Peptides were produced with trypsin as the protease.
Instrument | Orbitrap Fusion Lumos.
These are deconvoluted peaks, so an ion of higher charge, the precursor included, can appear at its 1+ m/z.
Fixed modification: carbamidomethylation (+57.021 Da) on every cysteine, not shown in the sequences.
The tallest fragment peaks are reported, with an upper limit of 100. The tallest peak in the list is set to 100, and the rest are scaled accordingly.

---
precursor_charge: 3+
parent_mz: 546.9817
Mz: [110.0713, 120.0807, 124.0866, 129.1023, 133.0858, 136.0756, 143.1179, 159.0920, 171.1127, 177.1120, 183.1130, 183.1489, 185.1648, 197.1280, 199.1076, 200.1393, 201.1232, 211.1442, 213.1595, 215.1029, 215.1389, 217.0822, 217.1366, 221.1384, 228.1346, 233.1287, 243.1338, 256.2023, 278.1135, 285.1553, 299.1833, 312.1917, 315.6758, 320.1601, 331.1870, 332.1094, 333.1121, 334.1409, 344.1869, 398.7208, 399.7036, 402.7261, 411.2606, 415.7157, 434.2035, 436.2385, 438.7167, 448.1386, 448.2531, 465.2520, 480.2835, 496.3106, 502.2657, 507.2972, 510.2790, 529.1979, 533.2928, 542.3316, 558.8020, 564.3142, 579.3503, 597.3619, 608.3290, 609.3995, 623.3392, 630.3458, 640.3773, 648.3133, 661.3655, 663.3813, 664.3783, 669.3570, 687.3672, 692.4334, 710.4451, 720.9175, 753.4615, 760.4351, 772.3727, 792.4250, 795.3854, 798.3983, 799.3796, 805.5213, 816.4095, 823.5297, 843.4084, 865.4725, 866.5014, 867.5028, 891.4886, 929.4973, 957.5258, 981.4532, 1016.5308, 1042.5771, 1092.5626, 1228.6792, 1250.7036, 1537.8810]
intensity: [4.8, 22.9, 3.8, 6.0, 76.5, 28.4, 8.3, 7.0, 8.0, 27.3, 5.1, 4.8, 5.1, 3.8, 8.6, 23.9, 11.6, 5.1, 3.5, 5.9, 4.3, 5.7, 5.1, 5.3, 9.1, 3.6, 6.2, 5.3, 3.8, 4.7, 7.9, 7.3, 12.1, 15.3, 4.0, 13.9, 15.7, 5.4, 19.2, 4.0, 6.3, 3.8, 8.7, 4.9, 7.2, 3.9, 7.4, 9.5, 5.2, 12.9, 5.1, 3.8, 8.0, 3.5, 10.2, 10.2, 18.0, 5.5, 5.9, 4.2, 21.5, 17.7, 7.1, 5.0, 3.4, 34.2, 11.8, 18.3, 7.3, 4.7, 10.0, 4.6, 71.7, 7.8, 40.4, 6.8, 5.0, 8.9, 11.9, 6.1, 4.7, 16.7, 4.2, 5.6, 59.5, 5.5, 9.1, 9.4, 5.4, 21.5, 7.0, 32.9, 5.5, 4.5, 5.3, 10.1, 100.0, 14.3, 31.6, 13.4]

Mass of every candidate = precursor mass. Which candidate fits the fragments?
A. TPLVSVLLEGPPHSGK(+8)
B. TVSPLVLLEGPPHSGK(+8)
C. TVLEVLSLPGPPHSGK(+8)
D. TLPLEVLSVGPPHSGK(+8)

(A)

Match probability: 0.99
Marked peaks:
299.1833 → y3 +SGK(+8)
436.2385 → y4 +H
533.2928 → y5 +P
630.3458 → y6 +P
315.6758 → y6 2+
687.3672 → y7 +G
344.1869 → y7 2+
816.4095 → y8 +E
929.4973 → y9 +L
465.2520 → y9 2+
1042.5771 → y10 +L
1228.6792 → y12 +SV
664.3783 → y13 2+ +V
720.9175 → y14 2+ +L
1537.8810 → y15 +P
199.1076 → b2 +TP
312.1917 → b3 +L
411.2606 → b4 +V
597.3619 → b6 +SV
710.4451 → b7 +L
823.5297 → b8 +L
669.3570 → y7-H2O
798.3983 → y8-H2O
799.3796 → y8-NH3
399.7036 → y8-H2O 2+
760.4351 → y15-H2O 2+
480.2835 → b5-H2O
579.3503 → b6-H2O
692.4334 → b7-H2O
805.5213 → b8-H2O
171.1127 → a2
183.1489 → int. PL-CO
185.1648 → int. LV-CO
211.1442 → int. PL
213.1595 → int. LV
215.1389 → int. LE-CO
243.1338 → int. LE
496.3106 → int. PLVSV
609.3995 → int. PLVSVL
110.0713 → Imm-H